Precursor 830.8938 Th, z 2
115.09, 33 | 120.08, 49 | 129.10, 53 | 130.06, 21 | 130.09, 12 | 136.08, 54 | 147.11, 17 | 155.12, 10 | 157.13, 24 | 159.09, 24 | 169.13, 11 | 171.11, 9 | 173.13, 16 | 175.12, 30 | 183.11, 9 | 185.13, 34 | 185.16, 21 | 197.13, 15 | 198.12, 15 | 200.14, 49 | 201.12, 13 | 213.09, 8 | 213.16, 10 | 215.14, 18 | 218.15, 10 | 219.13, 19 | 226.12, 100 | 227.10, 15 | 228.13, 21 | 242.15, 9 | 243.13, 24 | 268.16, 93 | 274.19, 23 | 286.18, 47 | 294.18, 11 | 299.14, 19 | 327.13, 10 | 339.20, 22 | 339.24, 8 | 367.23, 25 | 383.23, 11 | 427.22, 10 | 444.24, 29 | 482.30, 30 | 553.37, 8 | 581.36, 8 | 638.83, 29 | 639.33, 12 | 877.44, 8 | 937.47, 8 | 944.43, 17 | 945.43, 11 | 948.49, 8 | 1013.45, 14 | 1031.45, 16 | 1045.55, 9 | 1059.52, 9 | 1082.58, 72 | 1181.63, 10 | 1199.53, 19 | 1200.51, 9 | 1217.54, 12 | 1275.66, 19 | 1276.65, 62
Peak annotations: [(120.08, "imm. F"), (136.08, "imm. Y"), (159.09, "imm. W"), (201.12, "y2-H2O"), (219.13, "y2"), (299.14, "a2"), (327.13, "b2"), (339.20, "internal PQL"), (427.22, "y4-NH3"), (444.24, "y4"), (944.43, "b7"), (1013.45, "b8-H2O"), (1031.45, "b8"), (1199.53, "b9-H2O"), (1217.54, "b9")]
Rank 1: YYFYHGLSWPQLS 0.85
Modified residues: none
Elemental formula: C83H105N17O20
Precursor mass error: +0.5 ppm
Matched intensity: 22%
Cleavages seen: 5 of 12
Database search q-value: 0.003
From protein: N-alpha-acetyltransferase 10 (NAA10, P41227)
Taxon: Homo sapiens
Observed mass: 1659.773 Da

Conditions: Organism(s): Homo sapiens. The sample: strain: HEK293; material: cell lysate; extract: GFP-Trap affinity pull-down. Proteins were subjected to digestion with trypsin. The peptide ions were fragmented by HCD; the mass spectrometer was Q Exactive HF-X.